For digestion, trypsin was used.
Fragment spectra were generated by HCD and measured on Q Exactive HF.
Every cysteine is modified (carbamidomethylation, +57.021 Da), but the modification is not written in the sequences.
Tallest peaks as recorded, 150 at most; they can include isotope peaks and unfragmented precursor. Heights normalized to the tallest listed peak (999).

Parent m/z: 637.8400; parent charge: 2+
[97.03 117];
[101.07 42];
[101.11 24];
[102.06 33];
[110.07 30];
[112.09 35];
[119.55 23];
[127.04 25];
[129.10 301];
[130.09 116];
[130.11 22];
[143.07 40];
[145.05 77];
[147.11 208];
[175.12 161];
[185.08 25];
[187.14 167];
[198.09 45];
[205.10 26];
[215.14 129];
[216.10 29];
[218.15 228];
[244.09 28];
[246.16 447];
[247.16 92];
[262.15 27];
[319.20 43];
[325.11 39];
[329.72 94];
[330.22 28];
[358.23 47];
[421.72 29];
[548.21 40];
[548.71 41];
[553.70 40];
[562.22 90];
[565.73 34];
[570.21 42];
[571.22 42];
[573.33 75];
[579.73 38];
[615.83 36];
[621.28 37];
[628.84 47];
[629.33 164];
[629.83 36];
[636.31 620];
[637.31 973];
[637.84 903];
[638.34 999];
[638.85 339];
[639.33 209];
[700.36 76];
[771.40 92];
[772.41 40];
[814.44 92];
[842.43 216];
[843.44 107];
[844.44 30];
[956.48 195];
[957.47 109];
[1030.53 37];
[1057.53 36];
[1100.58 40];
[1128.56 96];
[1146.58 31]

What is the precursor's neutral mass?
1273.665 Da, found by subtracting 1.00728 from the m/z and multiplying the difference by 2.

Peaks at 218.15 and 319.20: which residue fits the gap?
Spacing 101.05 -> threonine (T), residue mass 101.05.

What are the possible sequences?
  TLEREAAANTAK, probability 99%

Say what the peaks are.
101.11 imm. K, 102.06 imm. E, 112.09 imm. R-NH3, 129.10 y1-H2O, 130.09 y1-NH3, 130.11 y1-H2O M+1, 147.11 y1, 187.14 a2, 198.09 internal NT-H2O, 215.14 b2, 216.10 internal NT, 218.15 y2, 319.20 y3, 421.72 b8++, 628.84 p-H2O++, 629.33 b5, 637.84 p++, 638.34 p++ M+1, 638.85 p++ M+2, 700.36 b6, 771.40 b7, 772.41 b7 M+1, 814.44 a8, 842.43 b8, 843.44 b8 M+1, 956.48 b9, 1057.53 b10, 1128.56 b11

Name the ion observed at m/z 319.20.
The peak at m/z 319.20 belongs to y3, i.e. the last 3 residues (TAK), charge 1+.